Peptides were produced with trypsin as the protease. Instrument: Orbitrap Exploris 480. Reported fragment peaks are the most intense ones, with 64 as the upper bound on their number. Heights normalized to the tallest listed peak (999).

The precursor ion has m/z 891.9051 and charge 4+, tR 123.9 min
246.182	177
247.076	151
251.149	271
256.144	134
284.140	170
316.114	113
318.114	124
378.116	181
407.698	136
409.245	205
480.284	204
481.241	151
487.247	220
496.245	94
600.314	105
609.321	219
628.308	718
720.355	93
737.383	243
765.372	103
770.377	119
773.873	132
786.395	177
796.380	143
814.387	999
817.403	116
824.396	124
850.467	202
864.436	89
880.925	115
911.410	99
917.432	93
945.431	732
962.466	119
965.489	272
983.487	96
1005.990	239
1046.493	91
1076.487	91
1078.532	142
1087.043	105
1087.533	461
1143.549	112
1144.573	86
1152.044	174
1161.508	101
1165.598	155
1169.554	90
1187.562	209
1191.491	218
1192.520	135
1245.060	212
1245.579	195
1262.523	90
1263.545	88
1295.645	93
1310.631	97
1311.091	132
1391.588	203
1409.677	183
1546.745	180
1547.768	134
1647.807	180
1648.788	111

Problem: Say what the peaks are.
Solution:
y2 +VK: 246.182
y3 +Y: 409.245
y4 +A: 480.284
y5 +E: 609.321
y6 +Q: 737.383
y7 +L: 850.467
y8 +D: 965.489
y10 +SL: 1165.598
y12 +DE: 1409.677
y13 +H: 1546.745
y13++: 773.873
y14 +T: 1647.807
y14++: 824.396
y15++ +L: 880.925
y16++ +Y: 962.466
y17++ +S: 1005.990
y18++ +Y: 1087.533
y19++ +E: 1152.044
y20++ +A: 1187.562
y21++ +D: 1245.060
b2 +HL: 251.149
b4 +TE: 481.241
b5 +F: 628.308
b6 +W: 814.387
b6++: 407.698
b7 +M: 945.431
b8 +M: 1076.487
b9 +D: 1191.491
b10 +A: 1262.523
b11 +E: 1391.588
y6-NH3: 720.355
y13-NH3++: 765.372
y18-H2O++: 1078.532
y19-NH3++: 1143.549
b6-H2O: 796.380
a5: 600.314
a6: 786.395
a7: 917.432
internal-MD: 247.076
internal-DAE: 316.114
internal-MDA: 318.114
internal-MMD: 378.116

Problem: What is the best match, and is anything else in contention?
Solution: HLTEFWMMDAEYSYLTHDESLDLQEAYVK 0.99